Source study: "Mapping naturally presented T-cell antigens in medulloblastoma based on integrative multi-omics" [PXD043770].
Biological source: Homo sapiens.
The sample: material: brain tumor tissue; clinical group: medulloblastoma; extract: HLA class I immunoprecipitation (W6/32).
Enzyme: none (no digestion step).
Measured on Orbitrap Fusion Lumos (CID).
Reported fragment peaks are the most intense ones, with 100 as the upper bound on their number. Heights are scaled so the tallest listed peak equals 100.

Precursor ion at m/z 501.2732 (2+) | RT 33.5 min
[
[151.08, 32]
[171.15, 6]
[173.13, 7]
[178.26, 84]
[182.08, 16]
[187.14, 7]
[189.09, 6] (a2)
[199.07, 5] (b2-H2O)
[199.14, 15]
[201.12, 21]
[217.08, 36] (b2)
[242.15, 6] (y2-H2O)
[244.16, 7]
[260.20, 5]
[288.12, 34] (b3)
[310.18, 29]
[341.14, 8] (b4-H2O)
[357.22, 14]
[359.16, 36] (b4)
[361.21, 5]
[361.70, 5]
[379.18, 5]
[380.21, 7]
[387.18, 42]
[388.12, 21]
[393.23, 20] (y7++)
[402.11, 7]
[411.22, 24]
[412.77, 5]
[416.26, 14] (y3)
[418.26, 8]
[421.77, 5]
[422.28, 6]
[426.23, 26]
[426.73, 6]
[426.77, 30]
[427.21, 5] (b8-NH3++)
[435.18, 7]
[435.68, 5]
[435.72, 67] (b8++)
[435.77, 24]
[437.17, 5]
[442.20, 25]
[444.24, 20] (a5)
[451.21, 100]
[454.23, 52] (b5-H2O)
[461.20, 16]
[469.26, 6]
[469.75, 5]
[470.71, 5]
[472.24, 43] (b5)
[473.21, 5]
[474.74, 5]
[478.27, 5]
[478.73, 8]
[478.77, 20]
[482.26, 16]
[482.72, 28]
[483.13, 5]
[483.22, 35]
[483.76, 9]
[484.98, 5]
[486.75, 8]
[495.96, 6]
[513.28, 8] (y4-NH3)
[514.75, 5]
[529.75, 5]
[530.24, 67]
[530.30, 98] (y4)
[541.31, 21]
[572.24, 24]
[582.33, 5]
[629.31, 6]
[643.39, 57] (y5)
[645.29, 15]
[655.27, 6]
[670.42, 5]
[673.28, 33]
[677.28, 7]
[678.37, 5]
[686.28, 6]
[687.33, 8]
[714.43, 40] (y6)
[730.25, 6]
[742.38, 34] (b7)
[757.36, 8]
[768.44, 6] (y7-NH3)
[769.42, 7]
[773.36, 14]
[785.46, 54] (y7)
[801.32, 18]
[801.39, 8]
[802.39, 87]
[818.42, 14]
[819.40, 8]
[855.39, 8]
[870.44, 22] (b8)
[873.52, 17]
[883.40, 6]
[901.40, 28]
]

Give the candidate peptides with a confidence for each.
SEAAINRQI [high, 99%]

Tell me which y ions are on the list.
y3, y4, y5, y6 and y7.